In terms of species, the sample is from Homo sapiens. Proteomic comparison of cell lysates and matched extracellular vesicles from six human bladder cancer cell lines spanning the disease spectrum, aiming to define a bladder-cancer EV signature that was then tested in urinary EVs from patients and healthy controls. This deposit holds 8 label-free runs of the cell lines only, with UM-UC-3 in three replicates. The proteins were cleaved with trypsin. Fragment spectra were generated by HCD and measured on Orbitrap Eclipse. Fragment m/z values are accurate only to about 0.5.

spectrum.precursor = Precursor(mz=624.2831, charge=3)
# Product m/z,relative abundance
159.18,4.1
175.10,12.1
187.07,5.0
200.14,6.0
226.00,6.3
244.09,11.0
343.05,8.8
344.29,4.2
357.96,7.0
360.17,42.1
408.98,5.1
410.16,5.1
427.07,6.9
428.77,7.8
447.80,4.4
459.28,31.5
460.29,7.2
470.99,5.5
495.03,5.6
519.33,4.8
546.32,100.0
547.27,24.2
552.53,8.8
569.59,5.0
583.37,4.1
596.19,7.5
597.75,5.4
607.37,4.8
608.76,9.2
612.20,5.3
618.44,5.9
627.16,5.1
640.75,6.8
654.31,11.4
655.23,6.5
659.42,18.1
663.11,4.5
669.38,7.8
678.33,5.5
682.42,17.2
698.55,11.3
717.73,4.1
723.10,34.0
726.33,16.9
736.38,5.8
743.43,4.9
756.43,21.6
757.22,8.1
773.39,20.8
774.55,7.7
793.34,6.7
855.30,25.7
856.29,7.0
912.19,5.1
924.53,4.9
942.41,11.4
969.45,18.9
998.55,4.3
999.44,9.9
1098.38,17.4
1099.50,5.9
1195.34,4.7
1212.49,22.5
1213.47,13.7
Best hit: LDHEC[Carbamidomethyl]AEGGENLSVGQR - 99%
Chemical formula: C74H119N25O30S
Matched intensity: 59%
Backbone bonds with an ion: 10 of 16
Residues whose order the peaks leave open: L1-C5, G15-Q16
Peak annotations:
- y1+ +R, 175.10
- y3+ +GQ, 360.17
- y4+ +V, 459.28
- y5+ +S, 546.32
- y6+ +L, 659.42
- y7+ +N, 773.39
- y12++, 608.76
- b6+, 726.33
- b7+ +E, 855.30
- b9+ +GG, 969.45
- b10+ +E, 1098.38
- b11+ +N, 1212.49
- y10-H2O+, 998.55
- b11-H2O++, 597.75
- b12-H2O++, 654.31
- b14++ or y7-NH3+, 756.43
- y4+ isotope, 460.29
- y5+ isotope, 547.27
- y7+ isotope, 774.55
- b7+ isotope, 856.29
- b10+ isotope, 1099.50
- b11+ isotope, 1213.47